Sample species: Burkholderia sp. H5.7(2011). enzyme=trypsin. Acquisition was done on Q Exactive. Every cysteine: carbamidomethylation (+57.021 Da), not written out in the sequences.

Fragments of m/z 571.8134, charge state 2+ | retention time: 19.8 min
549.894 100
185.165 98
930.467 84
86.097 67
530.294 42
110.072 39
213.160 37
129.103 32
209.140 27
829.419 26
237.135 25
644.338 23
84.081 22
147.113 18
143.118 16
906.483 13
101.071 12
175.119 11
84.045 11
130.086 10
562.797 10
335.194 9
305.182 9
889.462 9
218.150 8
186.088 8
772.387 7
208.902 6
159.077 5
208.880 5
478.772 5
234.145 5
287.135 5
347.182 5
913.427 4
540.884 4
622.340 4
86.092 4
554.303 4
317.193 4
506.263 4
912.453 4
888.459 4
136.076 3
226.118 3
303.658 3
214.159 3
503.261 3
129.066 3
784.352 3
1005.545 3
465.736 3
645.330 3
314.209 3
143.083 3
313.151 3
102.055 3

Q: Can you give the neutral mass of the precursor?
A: 1141.612 Da, obtained as 2 × (m/z − 1.00728).

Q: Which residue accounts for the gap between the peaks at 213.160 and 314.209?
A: Gap 101.049: threonine (T), residue mass 101.048.

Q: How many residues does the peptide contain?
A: It contains 11 residues.

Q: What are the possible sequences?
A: LVTGQNPQSAK [secure]

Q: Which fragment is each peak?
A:
  185.165 a2
  930.467 y9
  86.097 imm. L/I
  530.294 y5
  213.160 b2
  129.103 y1-H2O
  829.419 y8
  644.338 y6
  84.081 imm. K-NH3
  147.113 y1
  101.071 imm. Q
  84.045 imm. Q-NH3
  130.086 y1-NH3
  305.182 y3
  218.150 y2
  186.088 internal-GQ
  159.077 internal-TG
  287.135 internal-TGQ
  506.263 y10-H2O^2+
  912.453 y9-H2O
  226.118 internal-PQ
  465.736 y9^2+
  314.209 b3
  313.151 internal-PQS

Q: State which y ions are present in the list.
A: y1, y2, y3, y5, y6, y8 and y9.

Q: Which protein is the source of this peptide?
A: Type 1 glutamine amidotransferase domain-containing protein (CO711_21260, A0AAQ0JKE4, Burkholderia cepacia), residues 207 to 217 (not unique: other genes encoding it, 2).

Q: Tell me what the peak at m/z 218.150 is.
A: mz=218.150; ion=y2; description=the last 2 residues (AK), charge 1+

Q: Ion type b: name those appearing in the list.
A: b2 and b3.